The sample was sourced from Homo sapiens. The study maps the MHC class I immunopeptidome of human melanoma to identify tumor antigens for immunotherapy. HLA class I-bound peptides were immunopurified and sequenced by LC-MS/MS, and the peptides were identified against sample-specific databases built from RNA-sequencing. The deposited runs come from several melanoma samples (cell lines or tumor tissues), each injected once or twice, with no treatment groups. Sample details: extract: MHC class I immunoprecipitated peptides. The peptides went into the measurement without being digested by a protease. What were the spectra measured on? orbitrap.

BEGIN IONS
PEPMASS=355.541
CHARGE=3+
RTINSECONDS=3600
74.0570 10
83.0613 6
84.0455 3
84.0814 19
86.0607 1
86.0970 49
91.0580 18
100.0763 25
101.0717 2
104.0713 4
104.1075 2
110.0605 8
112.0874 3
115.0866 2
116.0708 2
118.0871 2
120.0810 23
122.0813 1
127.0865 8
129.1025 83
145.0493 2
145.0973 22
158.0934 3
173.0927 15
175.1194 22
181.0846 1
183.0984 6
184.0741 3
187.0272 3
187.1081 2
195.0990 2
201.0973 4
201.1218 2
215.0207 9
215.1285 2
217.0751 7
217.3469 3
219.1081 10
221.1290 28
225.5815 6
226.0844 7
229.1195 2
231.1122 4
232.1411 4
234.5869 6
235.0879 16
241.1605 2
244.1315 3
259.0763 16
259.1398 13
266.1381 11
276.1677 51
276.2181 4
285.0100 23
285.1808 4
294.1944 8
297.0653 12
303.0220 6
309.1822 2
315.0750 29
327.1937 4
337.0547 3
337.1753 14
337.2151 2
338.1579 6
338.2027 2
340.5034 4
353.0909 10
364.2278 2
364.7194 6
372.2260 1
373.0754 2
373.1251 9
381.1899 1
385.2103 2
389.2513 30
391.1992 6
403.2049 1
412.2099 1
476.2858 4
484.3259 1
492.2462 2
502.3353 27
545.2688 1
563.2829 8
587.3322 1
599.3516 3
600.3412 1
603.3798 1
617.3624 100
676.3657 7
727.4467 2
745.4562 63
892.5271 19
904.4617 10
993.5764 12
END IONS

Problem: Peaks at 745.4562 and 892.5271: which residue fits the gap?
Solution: The match is phenylalanine (F): gap 147.0709, residue mass 147.0684.

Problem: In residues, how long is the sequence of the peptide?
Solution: Length: 9 residues.

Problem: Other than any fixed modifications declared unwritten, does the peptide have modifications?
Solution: None.

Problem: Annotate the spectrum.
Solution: 175.1194 -> y1 +R, 276.1677 -> y2 +T, 389.2513 -> y3 +L, 502.3353 -> y4 +L, 617.3624 -> y5 +D, 309.1822 -> y5++, 745.4562 -> y6 +K, 892.5271 -> y7 +F, 993.5764 -> y8 +T, 173.0927 -> b2 +AT, 563.2829 -> b5 +FKD, 676.3657 -> b6 +L, 158.0934 -> y1-NH3, 259.1398 -> y2-NH3, 372.2260 -> y3-NH3, 484.3259 -> y4-H2O, 599.3516 -> y5-H2O, 600.3412 -> y5-NH3, 727.4467 -> y6-H2O, 364.2278 -> y6-H2O++, 364.7194 -> y6-NH3++, 545.2688 -> b5-H2O, 145.0973 -> a2, 201.1218 -> internal-DL-CO, 229.1195 -> internal-DL, 244.1315 -> internal-KD, 391.1992 -> internal-FKD, 492.2462 -> internal-TFKD, 84.0814 -> imm K-NH3, 86.0970 -> imm L/I, 112.0874 -> imm R-NH3, 120.0810 -> imm F

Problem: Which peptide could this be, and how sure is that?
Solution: ATFKDLLTR (confidence 99%)

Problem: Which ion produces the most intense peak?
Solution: m/z 617.3624 corresponds to y5, i.e. the last 5 residues (DLLTR), charge 1+.

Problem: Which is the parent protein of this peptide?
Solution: Calcium-binding protein 39-like (CAB39L, Q9H9S4), residues 185 to 193 (other genes whose proteins hold it: 1).

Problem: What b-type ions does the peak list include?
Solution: b2, b5 and b6.